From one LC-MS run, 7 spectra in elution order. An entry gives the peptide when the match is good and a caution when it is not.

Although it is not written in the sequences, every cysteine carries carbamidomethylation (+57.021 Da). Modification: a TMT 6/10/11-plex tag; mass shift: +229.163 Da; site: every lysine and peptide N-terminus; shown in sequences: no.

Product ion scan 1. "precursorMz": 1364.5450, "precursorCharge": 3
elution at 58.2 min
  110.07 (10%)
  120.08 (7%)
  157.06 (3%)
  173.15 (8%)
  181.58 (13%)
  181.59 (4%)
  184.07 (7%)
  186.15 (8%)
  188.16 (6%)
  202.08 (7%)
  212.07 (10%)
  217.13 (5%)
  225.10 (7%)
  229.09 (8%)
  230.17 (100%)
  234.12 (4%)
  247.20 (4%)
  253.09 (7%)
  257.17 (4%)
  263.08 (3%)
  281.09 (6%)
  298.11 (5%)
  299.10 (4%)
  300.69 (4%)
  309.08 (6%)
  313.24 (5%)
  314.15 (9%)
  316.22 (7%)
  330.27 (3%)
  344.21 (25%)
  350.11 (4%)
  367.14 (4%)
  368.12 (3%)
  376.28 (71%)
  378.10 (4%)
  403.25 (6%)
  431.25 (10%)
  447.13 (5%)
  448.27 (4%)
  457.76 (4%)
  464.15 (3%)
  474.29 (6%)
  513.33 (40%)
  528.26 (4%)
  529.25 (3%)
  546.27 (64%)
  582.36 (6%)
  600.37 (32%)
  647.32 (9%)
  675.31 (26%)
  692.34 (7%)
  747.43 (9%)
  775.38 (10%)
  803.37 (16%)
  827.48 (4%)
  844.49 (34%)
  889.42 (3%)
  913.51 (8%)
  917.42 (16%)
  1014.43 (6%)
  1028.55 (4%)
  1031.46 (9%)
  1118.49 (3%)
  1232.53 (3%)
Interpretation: NSDEQNNSNNNNNNSSSSNFCS(+79.97)NNNS(+79.97)PFSHK
Reliability: very weak, 30%
Competing matches: NSDEQNNSNNNNNNS(+79.97)SSSNFCSNNNS(+79.97)PFSHK (very weak, 15%); NSDEQNNSNNNNNNSSSS(+79.97)NFCSNNNS(+79.97)PFSHK (very weak, 15%); NSDEQNNSNNNNNNSS(+79.97)SSNFCSNNNS(+79.97)PFSHK (very weak, 15%); anything else (very weak, 25%)
The site of the modification is ambiguous.
Ions assigned (top candidate): 230.17 -> cleaved tag | 376.28 -> y1 | 546.27 -> b3 | 513.33 -> y2 | 844.49 -> y5 | 600.37 -> y3 | 675.31 -> b4 | 344.21 -> b1 | 917.42 -> b6 | 803.37 -> b5 | 431.25 -> b2 | 110.07 -> immonium H | 775.38 -> a5 | 1031.46 -> b7 | 747.43 -> y4 | 647.32 -> a4 | 913.51 -> y6-H3PO4 | 229.09 -> internal NN | 202.08 -> internal NS | 120.08 -> immonium F | 184.07 -> internal NS-H2O | 225.10 -> internal SH | 316.22 -> a1 | 403.25 -> a2 | 582.36 -> y3-H2O | 1014.43 -> b7-NH3 | 257.17 -> y2(2+) | 300.69 -> y3(2+) | 528.26 -> b3-H2O | 1232.53 -> b9 | 529.25 -> b3-NH3 | 889.42 -> a6 | 1118.49 -> b8

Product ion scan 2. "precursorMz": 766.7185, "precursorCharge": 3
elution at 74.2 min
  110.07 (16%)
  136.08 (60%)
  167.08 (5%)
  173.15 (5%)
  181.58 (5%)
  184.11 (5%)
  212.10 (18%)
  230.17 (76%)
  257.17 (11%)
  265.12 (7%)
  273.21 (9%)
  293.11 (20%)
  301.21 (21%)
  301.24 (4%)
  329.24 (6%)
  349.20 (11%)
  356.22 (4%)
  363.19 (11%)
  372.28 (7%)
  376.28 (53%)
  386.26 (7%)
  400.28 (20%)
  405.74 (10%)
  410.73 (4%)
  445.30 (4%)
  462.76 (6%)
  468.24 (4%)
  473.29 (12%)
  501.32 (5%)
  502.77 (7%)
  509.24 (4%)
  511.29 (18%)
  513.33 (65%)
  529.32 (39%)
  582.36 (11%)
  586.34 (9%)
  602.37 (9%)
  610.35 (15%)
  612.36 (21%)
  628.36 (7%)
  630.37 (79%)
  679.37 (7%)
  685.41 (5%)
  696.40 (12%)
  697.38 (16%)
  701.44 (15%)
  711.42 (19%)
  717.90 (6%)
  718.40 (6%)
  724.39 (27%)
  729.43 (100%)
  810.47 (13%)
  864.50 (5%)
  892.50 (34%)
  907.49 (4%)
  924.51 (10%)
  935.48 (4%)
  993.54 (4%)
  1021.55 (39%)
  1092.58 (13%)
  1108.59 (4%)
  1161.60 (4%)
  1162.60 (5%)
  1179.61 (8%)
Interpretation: AVETVYEASPNLS(+79.97)DHK
Reliability: very strong, 99%
Share of listed intensity explained: 84%
Ions assigned: 729.43 -> b5 | 630.37 -> b4 | 230.17 -> cleaved tag | 513.33 -> y2 | 136.08 -> immonium Y | 376.28 -> y1 | 1021.55 -> b7 | 529.32 -> b3 | 892.50 -> b6 | 301.21 -> b1 | 612.36 -> b4-H2O | 400.28 -> b2 | 293.11 -> internal YE | 711.42 -> b5-H2O | 511.29 -> y7-H3PO4(2+) | 212.10 -> internal PN | 697.38 -> y4-H3PO4 | 110.07 -> immonium H | 701.44 -> a5 | 610.35 -> y3-H2O | 1092.58 -> b8 | 810.47 -> y5-H3PO4 | 349.20 -> y4-H3PO4(2+) | 257.17 -> y2(2+) | 405.74 -> y5-H3PO4(2+) | 924.51 -> y6-H3PO4 | 273.21 -> a1 | 602.37 -> a4 | 1179.61 -> b9 | 265.12 -> internal YE-CO | 628.36 -> y3 | 372.28 -> a2 | 462.76 -> y6-H3PO4(2+) | 501.32 -> a3 | 864.50 -> a6 | 1162.60 -> b9-H2O 13C | 184.11 -> internal PN-CO | 1108.59 -> y8-H3PO4 | 993.54 -> a7 | 1161.60 -> b9-H2O

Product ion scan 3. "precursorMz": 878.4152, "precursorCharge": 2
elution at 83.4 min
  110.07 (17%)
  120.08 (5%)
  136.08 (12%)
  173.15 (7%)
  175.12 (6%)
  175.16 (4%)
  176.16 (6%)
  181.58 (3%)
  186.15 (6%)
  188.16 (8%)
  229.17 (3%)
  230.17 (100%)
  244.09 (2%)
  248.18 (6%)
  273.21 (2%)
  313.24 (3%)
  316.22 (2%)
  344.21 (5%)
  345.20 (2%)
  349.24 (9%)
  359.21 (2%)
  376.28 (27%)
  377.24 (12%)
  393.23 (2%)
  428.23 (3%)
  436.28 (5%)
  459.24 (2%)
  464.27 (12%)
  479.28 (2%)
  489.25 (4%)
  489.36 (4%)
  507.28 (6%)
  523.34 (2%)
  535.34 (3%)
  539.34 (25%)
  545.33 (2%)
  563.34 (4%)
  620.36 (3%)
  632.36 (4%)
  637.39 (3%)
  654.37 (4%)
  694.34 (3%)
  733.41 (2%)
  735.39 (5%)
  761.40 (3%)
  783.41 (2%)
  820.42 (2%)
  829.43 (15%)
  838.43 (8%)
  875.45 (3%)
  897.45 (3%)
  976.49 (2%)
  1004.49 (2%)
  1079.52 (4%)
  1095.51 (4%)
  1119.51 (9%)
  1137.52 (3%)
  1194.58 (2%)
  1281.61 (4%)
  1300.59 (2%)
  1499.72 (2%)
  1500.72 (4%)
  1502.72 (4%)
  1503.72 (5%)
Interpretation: FSVS(+79.97)ENEDYK
Reliability: very strong, 99%
Share of listed intensity explained: 62%
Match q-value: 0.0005
Ions assigned: 230.17 -> cleaved tag | 376.28 -> y1 | 539.34 -> y2 | 829.43 -> precursor-H3PO4(2+) | 464.27 -> b2 | 136.08 -> immonium Y | 377.24 -> b1 | 1119.51 -> b8-H3PO4 | 349.24 -> a1 | 120.08 -> immonium F | 436.28 -> a2 | 632.36 -> b4-H3PO4 | 1095.51 -> y7-H3PO4 | 654.37 -> y3 | 1281.61 -> y9-H3PO4 | 563.34 -> b3 | 535.34 -> a3 | 897.45 -> y5 | 875.45 -> b6-H3PO4 | 761.40 -> b5-H3PO4 | 1194.58 -> y8-H3PO4 | 783.41 -> y4 | 545.33 -> b3-H2O | 1004.49 -> b7-H3PO4

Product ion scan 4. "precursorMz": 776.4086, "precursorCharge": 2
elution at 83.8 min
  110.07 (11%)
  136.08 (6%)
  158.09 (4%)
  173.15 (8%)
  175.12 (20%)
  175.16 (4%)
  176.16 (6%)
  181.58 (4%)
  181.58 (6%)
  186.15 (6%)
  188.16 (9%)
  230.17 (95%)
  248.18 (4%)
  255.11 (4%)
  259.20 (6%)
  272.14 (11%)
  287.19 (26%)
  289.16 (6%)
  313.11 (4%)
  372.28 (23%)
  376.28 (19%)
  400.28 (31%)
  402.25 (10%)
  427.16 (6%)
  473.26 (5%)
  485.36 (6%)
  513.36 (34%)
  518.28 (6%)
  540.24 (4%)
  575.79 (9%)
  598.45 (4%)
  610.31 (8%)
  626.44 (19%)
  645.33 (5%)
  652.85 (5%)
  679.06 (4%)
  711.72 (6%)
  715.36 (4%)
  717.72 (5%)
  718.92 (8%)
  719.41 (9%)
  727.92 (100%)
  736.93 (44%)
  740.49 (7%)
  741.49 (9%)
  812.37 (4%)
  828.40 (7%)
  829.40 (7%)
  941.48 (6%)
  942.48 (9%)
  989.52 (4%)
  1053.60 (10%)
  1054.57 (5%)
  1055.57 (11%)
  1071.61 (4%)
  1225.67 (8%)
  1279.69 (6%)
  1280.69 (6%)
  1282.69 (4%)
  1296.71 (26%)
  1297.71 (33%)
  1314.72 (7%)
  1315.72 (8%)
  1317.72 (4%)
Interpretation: GILINS(+79.97)NEINR
Reliability: very strong, 99%
Share of listed intensity explained: 41%
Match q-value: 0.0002
Ions assigned: 230.17 -> cleaved tag | 513.36 -> b3 | 400.28 -> b2 | 287.19 -> b1 | 372.28 -> a2 | 175.12 -> y1 | 626.44 -> b4 | 272.14 -> y2-NH3 | 402.25 -> y3 | 740.49 -> b5 | 828.40 -> y7-H3PO4 | 485.36 -> a3 | 289.16 -> y2 | 941.48 -> y8-H3PO4 | 259.20 -> a1 | 645.33 -> y5 | 1054.57 -> y9-H3PO4 | 158.09 -> y1-NH3 | 598.45 -> a4

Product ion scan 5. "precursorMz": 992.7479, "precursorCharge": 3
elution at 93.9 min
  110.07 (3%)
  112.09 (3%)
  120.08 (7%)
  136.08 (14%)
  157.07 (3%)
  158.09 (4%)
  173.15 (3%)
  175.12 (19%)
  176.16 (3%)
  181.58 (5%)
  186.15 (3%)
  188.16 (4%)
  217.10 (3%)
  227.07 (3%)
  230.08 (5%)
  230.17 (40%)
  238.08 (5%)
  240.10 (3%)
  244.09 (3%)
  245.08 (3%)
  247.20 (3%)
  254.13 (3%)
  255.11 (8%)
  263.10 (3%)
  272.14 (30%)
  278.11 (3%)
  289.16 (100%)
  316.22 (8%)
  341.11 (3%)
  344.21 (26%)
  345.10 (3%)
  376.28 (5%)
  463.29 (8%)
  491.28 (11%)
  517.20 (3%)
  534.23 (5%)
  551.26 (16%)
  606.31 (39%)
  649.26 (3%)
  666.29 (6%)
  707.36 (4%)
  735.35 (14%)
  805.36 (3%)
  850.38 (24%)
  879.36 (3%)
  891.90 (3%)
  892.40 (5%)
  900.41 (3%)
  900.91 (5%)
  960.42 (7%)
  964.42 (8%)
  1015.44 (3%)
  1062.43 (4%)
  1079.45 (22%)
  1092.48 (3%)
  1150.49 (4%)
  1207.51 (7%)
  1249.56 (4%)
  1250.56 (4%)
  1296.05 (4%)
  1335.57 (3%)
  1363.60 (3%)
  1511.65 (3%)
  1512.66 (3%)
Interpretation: NFDEDNDQQYNVS(+79.97)FERDFDNR
Reliability: strong, 95%
Share of listed intensity explained: 81%
Ions assigned: 289.16 -> y2 | 230.17 -> cleaved tag | 606.31 -> b3 | 272.14 -> y2-NH3 | 344.21 -> b1 | 850.38 -> b5 | 1079.45 -> b7 | 175.12 -> y1 | 551.26 -> y4 | 735.35 -> b4 | 136.08 -> immonium Y | 491.28 -> b2 | 463.29 -> a2 | 316.22 -> a1 | 964.42 -> b6 | 120.08 -> immonium F | 1207.51 -> b8 | 666.29 -> y5 | 900.91 -> y14-H3PO4(2+) 13C | 230.08 -> internal DN | 534.23 -> y4-NH3 | 158.09 -> y1-NH3 | 707.36 -> a4 | 1062.43 -> b7-NH3 | 900.41 -> y14-H3PO4(2+) | 244.09 -> internal DQ | 263.10 -> internal FD | 1335.57 -> b9 | 805.36 -> y6-NH3 | 112.09 -> immonium R-NH3 | 649.26 -> y5-NH3 | 227.07 -> internal DE-H2O | 278.11 -> internal YN | 245.08 -> internal DE | 345.10 -> internal DND

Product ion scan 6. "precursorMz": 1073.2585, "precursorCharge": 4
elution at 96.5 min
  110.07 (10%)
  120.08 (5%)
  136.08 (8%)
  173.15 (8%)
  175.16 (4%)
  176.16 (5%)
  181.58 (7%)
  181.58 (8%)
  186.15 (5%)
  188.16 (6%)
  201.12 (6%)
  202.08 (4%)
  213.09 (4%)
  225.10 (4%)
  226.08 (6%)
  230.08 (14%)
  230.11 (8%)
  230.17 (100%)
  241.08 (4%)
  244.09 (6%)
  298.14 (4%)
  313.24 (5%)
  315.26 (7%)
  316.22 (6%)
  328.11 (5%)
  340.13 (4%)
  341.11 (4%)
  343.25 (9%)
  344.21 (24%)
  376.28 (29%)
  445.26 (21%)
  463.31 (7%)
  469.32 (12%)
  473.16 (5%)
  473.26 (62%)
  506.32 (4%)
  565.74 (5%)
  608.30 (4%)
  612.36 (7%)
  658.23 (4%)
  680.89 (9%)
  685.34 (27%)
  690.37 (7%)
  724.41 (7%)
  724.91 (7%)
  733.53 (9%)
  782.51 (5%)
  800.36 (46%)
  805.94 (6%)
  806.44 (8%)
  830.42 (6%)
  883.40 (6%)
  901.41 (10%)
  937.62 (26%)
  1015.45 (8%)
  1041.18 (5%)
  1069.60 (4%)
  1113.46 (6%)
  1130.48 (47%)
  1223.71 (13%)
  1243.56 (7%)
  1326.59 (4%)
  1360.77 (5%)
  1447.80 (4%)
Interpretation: NEPDDTNDLTQNDIS(+79.97)LNDNEIYSHGNDGFKK
Reliability: weak, 60%
Competing matches: NEPDDTNDLT(+79.97)QNDISLNDNEIYSHGNDGFKK (weak, 40%)
The site of the modification is ambiguous.
Ions assigned (top candidate): 230.17 -> cleaved tag | 473.26 -> b2 | 1130.48 -> b8 | 800.36 -> b5 | 376.28 -> y1 | 685.34 -> b4 | 937.62 -> y4 | 344.21 -> b1 | 445.26 -> a2 | 230.08 -> internal ND | 1223.71 -> y7 | 469.32 -> y4(2+) | 110.07 -> immonium H | 901.41 -> b6 | 733.53 -> y2 | 680.89 -> y8(2+) | 136.08 -> immonium Y | 1015.45 -> b7 | 230.11 -> internal TQ | 806.44 -> y10(2+) 13C | 612.36 -> y7(2+) | 724.91 -> y9(2+) 13C | 724.41 -> y9(2+) | 1243.56 -> b9 | 226.08 -> internal NE-H2O | 316.22 -> a1 | 1113.46 -> b8-NH3 | 883.40 -> b6-H2O | 244.09 -> internal NE | 805.94 -> y10(2+) | 328.11 -> internal PDD | 473.16 -> internal NDNE | 120.08 -> immonium F | 1360.77 -> y8 | 225.10 -> internal SH | 213.09 -> internal PD | 1447.80 -> y9 | 658.23 -> internal PDDTND | 202.08 -> internal ND-CO | 1326.59 -> b10-H2O

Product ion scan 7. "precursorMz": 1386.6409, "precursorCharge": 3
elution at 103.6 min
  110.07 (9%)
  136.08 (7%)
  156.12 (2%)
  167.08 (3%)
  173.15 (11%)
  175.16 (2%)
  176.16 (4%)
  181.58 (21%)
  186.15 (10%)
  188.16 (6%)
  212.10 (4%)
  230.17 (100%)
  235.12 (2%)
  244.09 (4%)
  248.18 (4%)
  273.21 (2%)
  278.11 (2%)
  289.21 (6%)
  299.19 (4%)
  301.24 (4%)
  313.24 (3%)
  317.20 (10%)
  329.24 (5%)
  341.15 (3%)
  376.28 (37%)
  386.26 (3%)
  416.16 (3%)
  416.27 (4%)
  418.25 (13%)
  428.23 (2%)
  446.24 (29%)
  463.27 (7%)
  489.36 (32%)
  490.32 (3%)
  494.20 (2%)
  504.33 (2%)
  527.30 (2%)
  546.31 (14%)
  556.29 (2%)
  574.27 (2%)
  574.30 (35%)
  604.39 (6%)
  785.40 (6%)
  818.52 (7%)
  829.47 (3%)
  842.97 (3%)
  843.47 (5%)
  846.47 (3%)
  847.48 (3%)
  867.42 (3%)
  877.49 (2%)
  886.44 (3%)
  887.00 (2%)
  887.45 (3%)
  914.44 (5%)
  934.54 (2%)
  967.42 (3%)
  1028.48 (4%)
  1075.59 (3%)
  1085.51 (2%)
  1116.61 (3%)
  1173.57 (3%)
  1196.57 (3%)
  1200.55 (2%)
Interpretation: SEQPNENGNENYM(+15.99)IDDLPS(+79.97)NKS(+79.97)NDTLDIK
Reliability: weak, 45%
Competing matches: SEQPNENGNENY(+79.97)M(+15.99)IDDLPSNKS(+79.97)NDTLDIK (very weak, 35%); anything else (very weak, 20%)
The site of the modification is ambiguous.
Ions assigned (top candidate): 230.17 -> cleaved tag | 376.28 -> y1 | 574.30 -> b3 | 489.36 -> y2 | 446.24 -> b2 | 546.31 -> a3 | 418.25 -> a2 | 317.20 -> b1 | 136.08 -> immonium Y | 818.52 -> y5 | 289.21 -> a1 | 785.40 -> b5 | 604.39 -> y3 | 914.44 -> b6 | 1028.48 -> b7 | 244.09 -> internal NE | 212.10 -> internal PN | 1196.57 -> y8-H2O | 886.44 -> a6 | 341.15 -> internal PNE | 1116.61 -> y8-H3PO4 | 428.23 -> b2-H2O | 1085.51 -> b8 | 556.29 -> b3-H2O | 278.11 -> internal NY

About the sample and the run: The material is from Plasmodium falciparum 3D7. Experimental condition: strain: 3D7 DiCre PP7-HA:loxP; material: schizonts (saponin-lysed parasite pellet); medium: RPMI 1640 with Albumax II in human erythrocytes; extract: SMOAC phosphopeptide enrichment, basic reversed-phase fractionation; tmt channels: vehicle (DMSO) vs rapamycin-induced PP7 disruption, 5 each; fraction: fraction 4. enzyme=trypsin. Acquisition details: instrument Orbitrap Eclipse, fragmentation HCD.